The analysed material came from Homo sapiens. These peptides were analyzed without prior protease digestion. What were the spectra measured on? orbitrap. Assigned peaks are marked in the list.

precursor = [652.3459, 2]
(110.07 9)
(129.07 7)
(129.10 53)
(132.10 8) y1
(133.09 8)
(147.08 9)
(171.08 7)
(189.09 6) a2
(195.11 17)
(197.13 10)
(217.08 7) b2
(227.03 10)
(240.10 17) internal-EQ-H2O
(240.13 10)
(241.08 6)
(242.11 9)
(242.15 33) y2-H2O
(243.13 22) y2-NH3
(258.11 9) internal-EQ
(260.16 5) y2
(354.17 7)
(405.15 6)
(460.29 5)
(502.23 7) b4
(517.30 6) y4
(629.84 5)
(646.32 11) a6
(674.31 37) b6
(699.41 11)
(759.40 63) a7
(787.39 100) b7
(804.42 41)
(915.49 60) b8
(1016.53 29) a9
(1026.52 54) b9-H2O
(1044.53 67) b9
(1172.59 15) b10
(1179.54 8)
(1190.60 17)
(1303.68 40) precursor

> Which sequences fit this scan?
SEERTAIKEQL
Match confidence: almost certain
Not ruled out: n/a